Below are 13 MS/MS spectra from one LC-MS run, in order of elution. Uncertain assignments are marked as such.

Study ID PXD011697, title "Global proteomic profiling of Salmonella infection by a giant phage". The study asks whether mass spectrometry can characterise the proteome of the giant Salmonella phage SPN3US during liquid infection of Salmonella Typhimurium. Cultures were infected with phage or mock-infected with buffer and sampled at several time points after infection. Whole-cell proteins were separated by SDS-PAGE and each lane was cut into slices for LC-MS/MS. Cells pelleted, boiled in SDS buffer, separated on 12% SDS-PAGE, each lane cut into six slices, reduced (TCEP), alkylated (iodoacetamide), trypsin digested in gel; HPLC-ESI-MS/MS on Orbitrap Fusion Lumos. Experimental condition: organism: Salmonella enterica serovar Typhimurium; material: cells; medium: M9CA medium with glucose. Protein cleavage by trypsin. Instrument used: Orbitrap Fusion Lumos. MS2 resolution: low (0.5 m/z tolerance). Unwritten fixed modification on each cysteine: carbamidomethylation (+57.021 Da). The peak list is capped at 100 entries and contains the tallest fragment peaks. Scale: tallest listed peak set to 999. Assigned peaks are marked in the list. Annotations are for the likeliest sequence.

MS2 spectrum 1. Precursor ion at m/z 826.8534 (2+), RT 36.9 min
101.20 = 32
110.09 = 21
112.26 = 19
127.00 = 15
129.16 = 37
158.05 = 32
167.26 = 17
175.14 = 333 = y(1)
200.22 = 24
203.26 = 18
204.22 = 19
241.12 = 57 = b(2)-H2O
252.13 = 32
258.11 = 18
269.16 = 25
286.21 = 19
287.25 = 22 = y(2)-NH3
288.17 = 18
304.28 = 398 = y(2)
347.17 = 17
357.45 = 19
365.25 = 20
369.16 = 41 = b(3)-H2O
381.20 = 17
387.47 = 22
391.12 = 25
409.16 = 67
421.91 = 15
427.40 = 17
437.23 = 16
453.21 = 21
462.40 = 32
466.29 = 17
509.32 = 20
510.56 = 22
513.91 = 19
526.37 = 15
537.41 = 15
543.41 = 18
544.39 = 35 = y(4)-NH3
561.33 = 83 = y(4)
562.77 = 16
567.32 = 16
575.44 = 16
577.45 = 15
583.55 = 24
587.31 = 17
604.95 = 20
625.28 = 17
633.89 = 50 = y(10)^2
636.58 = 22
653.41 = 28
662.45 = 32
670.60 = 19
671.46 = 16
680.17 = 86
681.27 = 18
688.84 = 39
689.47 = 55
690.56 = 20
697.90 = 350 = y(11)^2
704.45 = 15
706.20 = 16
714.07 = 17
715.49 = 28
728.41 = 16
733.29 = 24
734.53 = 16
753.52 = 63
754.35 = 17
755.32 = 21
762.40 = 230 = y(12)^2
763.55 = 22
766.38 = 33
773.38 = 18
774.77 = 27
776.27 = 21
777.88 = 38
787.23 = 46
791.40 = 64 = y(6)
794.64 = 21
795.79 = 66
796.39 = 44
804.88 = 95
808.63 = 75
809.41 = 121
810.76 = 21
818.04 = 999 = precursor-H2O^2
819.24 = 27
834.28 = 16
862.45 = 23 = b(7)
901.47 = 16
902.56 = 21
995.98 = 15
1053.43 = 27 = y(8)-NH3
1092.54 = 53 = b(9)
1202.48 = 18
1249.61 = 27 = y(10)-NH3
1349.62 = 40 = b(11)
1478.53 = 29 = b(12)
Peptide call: EEQPVQETEQEER + a sodium ion in place of a proton (+21.982 Da) (site open)
Match confidence: 0.90
Alternatives: -

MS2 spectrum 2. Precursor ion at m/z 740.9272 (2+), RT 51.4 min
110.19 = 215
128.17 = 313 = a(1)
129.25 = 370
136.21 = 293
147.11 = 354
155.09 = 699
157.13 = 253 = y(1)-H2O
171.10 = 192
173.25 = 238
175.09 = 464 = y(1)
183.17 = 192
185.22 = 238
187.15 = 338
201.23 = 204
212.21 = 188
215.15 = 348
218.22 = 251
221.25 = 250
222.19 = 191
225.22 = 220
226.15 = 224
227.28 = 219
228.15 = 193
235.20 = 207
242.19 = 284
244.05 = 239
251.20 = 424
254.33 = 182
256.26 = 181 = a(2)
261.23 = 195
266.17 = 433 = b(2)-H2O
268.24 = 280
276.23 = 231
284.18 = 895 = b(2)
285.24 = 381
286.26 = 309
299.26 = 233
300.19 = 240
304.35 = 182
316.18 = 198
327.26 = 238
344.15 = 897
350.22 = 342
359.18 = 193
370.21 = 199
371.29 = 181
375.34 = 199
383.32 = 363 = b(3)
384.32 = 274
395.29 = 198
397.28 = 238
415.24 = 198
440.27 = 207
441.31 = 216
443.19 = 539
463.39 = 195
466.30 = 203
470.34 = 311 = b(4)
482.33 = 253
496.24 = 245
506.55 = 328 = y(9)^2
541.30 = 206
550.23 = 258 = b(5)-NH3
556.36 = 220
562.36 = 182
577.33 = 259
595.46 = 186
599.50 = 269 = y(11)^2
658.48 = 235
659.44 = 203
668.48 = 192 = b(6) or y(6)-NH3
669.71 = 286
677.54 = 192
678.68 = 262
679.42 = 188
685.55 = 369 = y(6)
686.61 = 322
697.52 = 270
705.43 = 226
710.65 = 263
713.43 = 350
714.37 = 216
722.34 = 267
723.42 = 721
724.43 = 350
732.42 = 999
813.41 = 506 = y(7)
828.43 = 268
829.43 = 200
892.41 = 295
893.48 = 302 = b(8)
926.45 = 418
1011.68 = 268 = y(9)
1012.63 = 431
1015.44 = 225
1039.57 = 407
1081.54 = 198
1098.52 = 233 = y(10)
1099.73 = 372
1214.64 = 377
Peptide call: (ac)-IQVSPTKPLATQR
Match confidence: 0.80
Alternatives: -

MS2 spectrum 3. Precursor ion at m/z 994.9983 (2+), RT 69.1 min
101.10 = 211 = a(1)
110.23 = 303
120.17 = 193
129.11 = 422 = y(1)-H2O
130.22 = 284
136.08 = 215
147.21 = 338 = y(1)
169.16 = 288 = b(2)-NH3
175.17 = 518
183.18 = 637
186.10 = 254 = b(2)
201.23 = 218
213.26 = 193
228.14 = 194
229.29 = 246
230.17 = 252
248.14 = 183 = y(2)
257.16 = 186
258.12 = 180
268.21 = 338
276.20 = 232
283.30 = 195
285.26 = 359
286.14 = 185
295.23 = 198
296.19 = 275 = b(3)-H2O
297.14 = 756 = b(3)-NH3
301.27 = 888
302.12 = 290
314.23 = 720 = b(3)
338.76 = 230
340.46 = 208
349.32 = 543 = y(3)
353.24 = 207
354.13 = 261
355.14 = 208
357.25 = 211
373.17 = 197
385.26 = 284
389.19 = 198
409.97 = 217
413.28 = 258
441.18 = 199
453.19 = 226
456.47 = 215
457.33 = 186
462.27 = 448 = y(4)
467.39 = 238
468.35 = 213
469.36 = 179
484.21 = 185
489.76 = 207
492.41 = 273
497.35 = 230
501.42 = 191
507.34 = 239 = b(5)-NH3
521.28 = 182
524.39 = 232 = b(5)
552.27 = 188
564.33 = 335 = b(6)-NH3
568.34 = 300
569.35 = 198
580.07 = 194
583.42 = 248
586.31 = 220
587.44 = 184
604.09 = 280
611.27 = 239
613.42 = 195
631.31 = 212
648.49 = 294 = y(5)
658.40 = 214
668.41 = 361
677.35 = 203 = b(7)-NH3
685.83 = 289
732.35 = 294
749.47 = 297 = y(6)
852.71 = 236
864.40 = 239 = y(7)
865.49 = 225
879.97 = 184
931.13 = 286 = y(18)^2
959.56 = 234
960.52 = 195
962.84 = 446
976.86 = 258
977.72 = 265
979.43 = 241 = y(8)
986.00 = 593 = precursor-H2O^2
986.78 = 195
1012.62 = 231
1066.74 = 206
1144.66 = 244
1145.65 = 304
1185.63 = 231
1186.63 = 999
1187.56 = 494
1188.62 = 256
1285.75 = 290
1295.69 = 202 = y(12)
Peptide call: QGQPIGLGTASN(deam)DTWITTK
Match confidence: 0.95
Alternatives: -
Calculated monoisotopic mass: 1987.9851 Da
Precursor mass error: -1.5 ppm

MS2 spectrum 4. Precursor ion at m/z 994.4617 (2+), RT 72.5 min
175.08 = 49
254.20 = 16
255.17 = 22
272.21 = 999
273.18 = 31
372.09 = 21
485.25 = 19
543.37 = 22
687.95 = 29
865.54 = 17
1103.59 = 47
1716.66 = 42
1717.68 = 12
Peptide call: not identified

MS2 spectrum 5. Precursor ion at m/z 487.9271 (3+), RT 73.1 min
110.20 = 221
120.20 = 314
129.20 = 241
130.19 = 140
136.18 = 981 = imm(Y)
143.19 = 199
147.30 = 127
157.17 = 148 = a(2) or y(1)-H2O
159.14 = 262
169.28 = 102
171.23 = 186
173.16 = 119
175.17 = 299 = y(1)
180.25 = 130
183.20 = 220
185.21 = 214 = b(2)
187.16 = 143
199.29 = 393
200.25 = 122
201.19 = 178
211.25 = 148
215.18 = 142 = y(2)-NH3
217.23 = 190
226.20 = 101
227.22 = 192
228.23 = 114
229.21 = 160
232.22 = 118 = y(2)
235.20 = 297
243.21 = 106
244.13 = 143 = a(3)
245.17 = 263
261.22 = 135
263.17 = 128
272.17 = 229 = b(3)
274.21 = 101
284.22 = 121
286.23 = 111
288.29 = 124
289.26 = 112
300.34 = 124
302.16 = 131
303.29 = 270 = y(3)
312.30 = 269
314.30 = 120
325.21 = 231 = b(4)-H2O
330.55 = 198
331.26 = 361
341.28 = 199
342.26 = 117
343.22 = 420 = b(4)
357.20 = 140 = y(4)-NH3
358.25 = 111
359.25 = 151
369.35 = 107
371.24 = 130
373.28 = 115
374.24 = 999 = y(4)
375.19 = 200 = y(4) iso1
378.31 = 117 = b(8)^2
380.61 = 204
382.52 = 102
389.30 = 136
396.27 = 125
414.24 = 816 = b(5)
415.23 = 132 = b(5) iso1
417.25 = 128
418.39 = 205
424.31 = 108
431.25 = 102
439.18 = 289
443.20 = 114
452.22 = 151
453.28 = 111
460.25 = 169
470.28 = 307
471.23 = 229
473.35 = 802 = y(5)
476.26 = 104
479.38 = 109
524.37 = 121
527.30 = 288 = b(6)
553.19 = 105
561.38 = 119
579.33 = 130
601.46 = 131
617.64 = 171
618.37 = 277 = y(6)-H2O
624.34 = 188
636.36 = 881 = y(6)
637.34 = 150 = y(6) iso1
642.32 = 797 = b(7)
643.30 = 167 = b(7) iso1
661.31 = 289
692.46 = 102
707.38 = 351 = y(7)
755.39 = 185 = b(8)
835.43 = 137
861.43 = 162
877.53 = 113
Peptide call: (+26)-TGSAALDLAYVAAGR
Match confidence: 0.85
Alternatives: -
Calculated monoisotopic mass: 1460.7623 Da
Precursor mass error: -2.0 ppm

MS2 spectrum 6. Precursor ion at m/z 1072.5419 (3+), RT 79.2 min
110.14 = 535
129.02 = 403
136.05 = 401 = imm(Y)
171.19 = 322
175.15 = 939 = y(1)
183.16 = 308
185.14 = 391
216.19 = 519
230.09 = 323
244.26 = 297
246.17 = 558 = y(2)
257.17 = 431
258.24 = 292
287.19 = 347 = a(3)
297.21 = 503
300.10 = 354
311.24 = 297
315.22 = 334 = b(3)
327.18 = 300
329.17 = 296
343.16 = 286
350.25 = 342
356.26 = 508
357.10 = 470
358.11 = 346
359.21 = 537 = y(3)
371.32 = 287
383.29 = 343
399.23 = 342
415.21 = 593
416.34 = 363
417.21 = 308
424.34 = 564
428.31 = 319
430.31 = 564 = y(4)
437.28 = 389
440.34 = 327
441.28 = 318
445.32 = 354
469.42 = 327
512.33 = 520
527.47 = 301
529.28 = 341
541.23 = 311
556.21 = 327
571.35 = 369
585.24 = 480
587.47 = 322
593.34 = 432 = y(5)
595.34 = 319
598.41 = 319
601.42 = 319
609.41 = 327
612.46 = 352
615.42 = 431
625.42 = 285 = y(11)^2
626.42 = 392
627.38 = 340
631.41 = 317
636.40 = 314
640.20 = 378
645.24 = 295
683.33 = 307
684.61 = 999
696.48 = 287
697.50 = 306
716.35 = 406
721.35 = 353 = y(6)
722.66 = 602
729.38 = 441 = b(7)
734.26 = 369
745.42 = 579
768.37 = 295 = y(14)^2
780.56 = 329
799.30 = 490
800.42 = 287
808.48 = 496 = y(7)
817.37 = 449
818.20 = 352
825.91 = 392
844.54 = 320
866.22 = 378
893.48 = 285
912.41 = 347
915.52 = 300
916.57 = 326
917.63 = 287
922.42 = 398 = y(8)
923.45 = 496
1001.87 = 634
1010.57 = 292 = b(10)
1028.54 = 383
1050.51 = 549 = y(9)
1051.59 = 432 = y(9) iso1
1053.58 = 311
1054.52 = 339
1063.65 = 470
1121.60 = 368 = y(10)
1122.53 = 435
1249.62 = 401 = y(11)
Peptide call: VTNPSDDPIAASQAVVLSQAQAQNSQYALAR as its M+2 isotope
Match confidence: 0.95
Alternatives: -
Calculated monoisotopic mass: 3212.6062 Da

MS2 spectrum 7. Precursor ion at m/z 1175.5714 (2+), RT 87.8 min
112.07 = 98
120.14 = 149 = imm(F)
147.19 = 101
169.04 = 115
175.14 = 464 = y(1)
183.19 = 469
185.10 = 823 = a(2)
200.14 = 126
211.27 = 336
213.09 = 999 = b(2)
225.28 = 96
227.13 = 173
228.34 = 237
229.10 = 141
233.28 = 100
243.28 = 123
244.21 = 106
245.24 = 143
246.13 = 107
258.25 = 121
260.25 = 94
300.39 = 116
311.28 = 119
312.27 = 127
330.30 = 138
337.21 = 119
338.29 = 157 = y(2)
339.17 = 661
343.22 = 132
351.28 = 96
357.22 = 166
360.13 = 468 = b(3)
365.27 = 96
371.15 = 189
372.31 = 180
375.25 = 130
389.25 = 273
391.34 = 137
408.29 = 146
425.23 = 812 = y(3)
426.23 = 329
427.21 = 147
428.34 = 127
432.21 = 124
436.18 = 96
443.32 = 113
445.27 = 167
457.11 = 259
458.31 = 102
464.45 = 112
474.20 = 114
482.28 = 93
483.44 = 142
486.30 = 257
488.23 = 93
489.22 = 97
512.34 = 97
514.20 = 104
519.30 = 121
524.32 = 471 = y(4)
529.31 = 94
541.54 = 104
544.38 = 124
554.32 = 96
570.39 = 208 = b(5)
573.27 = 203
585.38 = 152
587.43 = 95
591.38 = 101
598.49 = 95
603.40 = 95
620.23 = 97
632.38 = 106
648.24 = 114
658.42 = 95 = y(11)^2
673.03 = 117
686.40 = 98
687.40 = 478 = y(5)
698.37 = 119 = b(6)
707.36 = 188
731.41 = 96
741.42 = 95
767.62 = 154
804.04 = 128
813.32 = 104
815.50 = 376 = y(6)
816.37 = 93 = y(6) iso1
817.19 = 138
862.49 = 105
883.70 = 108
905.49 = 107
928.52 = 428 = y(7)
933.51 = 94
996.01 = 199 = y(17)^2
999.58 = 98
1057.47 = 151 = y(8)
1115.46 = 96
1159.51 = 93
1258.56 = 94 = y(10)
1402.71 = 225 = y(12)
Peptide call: (+26)-SVFPIQSYSGNSELQYVSYR
Match confidence: 0.90
Alternatives: -
Calculated monoisotopic mass: 2349.1277 Da
Precursor mass error: +0.2 ppm

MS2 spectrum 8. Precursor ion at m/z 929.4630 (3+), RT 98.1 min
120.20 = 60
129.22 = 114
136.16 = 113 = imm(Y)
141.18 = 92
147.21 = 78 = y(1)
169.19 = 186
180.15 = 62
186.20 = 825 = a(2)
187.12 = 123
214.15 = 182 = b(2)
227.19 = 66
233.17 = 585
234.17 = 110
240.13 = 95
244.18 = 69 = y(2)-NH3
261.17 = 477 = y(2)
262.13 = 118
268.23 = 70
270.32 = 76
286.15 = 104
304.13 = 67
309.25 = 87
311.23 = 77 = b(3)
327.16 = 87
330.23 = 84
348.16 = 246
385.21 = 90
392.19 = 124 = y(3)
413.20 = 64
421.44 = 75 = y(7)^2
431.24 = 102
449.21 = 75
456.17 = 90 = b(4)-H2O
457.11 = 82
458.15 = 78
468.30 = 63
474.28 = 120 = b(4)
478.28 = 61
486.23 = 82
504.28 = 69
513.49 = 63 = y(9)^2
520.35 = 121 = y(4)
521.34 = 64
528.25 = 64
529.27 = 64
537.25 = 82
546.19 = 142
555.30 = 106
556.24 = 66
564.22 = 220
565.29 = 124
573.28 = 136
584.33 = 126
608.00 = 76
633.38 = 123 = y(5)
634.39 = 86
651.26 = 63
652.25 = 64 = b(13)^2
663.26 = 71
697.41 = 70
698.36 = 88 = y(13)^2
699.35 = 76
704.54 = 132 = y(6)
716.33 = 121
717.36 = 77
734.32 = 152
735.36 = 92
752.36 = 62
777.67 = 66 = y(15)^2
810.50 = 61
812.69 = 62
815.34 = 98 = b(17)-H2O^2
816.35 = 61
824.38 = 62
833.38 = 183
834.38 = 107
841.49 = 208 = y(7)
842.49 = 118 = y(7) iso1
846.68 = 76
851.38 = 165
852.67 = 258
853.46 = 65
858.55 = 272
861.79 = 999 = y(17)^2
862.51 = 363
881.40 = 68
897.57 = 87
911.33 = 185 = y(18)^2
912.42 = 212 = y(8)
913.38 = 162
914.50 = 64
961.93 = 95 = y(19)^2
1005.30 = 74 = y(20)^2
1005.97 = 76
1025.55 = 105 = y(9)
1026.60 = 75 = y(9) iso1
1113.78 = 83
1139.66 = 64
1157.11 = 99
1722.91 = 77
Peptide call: NVPYSTDSTVPAASAGELIAHALQMNK as its M+1 isotope
Match confidence: 0.25
Alternatives: NVPYSTDSTVPAASAGELIAHALQ(deam)MNK (0.10)

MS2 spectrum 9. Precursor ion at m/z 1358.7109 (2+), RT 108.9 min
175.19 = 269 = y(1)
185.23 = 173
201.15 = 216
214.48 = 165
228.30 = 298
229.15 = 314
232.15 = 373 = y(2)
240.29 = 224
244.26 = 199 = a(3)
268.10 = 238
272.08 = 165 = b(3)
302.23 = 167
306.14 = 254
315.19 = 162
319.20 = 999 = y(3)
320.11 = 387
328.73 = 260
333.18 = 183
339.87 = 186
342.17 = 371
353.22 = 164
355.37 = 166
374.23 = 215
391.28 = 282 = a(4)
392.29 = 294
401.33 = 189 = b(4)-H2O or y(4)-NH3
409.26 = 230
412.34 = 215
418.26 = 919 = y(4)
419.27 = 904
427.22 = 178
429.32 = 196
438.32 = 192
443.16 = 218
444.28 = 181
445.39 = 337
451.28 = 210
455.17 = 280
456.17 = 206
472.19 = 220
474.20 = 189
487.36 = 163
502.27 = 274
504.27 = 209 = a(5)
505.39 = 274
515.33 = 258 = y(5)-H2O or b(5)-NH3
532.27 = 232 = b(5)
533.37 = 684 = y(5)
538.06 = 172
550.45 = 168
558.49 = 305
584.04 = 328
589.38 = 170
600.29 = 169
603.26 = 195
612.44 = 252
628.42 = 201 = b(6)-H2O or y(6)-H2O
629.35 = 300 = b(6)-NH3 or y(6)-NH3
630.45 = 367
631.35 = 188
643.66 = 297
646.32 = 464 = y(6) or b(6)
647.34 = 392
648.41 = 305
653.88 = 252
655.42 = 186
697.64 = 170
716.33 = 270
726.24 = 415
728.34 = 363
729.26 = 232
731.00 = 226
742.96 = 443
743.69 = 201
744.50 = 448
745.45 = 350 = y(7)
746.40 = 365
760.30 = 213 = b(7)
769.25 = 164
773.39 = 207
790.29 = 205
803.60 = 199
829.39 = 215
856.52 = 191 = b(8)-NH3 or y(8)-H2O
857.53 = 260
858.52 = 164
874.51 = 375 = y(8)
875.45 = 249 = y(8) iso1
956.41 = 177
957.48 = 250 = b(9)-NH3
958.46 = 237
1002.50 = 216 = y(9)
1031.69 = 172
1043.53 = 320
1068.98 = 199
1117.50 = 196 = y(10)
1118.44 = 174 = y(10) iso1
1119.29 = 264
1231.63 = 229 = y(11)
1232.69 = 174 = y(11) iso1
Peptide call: LTGFLNNITLGELVNN(deam)QEVLDVSGR
Match confidence: 0.25
Alternatives: -

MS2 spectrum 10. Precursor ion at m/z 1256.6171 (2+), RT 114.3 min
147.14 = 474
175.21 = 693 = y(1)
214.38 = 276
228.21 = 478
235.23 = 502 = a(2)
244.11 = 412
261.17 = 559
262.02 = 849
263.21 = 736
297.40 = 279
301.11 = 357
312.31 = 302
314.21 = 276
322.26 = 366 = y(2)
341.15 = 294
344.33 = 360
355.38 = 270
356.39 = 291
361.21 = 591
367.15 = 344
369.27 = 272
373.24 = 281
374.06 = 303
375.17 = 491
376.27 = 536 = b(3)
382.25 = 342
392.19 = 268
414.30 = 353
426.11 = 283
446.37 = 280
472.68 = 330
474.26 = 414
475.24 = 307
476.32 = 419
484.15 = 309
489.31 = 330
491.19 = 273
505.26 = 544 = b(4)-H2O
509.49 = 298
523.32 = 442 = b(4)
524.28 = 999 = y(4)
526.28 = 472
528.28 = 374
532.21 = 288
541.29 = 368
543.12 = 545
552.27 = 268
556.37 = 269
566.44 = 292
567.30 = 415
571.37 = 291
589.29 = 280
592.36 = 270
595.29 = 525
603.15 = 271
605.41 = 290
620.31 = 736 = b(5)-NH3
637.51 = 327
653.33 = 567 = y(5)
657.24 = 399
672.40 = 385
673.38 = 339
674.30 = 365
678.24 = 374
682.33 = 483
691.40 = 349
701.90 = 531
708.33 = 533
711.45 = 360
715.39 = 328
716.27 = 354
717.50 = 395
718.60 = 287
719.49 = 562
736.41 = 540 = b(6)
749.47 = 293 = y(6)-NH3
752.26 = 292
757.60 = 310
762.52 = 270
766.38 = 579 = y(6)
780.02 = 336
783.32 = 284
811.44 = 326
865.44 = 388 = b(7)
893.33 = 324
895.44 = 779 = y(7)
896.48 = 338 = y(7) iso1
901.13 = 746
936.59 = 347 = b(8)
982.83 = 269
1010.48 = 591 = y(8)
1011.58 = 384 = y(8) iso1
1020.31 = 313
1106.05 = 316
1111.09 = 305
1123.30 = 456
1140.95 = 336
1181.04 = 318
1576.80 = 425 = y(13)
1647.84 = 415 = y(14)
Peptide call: YVLM(ox)NVEAPQEVIDELETTFR
Match confidence: 0.99
Alternatives: -
Calculated monoisotopic mass: 2511.2203 Da
Precursor mass error: -0.3 ppm

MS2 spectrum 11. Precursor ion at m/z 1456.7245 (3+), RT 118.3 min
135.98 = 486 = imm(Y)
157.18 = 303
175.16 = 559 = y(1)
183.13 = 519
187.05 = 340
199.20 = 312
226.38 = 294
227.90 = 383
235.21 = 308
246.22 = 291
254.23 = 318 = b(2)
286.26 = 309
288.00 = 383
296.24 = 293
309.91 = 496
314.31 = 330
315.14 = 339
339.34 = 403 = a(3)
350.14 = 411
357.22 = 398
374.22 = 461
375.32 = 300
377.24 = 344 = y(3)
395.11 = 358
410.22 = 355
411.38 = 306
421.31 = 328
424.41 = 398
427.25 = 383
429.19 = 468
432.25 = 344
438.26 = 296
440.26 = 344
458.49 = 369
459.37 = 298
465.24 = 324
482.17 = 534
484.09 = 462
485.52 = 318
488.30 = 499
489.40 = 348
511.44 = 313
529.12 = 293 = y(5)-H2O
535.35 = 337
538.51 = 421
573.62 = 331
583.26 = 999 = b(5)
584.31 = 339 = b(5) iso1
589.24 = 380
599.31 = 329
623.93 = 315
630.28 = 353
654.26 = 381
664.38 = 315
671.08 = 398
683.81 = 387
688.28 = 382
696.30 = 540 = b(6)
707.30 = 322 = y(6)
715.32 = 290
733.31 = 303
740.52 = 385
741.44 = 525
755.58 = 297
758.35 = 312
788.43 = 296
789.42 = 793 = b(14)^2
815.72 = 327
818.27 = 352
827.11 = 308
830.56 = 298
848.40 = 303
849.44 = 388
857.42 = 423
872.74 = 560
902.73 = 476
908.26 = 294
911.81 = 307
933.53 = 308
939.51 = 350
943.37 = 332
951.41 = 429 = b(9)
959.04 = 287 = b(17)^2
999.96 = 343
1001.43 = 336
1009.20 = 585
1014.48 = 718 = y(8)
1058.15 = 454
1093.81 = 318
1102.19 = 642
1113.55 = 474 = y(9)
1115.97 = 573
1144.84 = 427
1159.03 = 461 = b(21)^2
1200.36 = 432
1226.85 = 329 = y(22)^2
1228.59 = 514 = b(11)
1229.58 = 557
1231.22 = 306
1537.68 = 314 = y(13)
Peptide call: RPLTDIVGVYNPHDPQ(deam)LTDALAQVTDPVDIVFCCLGTTR
Match confidence: 0.45
Alternatives: RPLTDIVGVYN(deam)PHDPQLTDALAQVTDPVDIVFCCLGTTR (0.40)

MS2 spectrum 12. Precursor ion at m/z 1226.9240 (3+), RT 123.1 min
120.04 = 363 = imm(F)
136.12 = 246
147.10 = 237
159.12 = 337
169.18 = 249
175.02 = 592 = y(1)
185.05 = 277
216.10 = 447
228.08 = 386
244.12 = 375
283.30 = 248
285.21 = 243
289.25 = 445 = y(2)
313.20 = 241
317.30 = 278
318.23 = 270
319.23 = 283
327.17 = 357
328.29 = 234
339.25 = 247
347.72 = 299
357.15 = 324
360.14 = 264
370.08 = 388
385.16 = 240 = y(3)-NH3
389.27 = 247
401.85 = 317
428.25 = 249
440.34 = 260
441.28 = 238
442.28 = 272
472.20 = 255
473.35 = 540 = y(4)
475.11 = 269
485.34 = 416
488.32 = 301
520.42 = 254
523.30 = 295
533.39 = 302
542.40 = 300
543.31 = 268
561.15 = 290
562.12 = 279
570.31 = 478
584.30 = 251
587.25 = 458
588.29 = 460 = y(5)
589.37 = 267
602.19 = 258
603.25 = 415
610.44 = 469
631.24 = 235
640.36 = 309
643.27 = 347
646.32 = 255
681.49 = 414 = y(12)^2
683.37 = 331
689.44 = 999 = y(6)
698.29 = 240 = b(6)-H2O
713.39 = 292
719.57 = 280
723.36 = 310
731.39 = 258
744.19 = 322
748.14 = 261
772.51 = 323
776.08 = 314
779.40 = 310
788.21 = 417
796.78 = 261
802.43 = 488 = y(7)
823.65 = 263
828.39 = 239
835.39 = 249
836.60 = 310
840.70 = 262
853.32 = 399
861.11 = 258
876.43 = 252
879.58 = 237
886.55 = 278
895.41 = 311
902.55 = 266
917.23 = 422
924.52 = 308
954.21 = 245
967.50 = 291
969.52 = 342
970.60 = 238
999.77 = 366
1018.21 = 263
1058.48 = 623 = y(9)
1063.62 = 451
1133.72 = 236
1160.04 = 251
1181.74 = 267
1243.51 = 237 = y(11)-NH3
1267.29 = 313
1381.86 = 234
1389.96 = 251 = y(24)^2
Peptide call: ELPTQFGAGNTINLQLNDEDFTMAQQITDAINR
Match confidence: 0.90
Alternatives: -
Calculated monoisotopic mass: 3677.7632 Da
Precursor mass error: -3.5 ppm

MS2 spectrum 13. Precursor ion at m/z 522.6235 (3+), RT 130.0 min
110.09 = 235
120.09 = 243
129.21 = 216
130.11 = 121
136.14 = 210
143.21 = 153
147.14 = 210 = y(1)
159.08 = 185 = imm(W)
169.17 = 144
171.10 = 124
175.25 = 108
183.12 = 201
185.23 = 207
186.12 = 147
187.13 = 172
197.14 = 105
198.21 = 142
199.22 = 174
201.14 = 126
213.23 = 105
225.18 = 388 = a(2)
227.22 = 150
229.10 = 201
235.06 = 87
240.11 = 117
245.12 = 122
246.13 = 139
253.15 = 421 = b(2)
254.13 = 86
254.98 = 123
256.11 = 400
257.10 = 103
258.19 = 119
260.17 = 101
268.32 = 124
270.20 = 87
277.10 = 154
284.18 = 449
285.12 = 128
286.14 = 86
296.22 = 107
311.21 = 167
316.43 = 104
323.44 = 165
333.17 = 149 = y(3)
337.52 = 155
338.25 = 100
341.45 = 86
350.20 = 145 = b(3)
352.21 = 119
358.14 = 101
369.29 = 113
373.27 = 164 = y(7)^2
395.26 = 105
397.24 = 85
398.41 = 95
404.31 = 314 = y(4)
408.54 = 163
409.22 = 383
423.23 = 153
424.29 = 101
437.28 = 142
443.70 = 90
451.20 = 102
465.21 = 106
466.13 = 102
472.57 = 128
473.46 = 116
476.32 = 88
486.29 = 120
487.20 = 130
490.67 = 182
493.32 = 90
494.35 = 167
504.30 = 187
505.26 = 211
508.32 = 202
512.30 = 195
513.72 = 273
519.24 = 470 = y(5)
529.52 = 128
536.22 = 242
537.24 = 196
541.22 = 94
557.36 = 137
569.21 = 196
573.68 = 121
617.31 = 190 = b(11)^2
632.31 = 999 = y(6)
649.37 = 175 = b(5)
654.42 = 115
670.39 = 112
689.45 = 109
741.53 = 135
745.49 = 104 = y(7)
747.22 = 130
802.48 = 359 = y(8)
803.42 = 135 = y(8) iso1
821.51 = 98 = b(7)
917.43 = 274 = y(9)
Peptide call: (+26)-LLPWIDGLLDAGEK
Match confidence: 0.80
Alternatives: -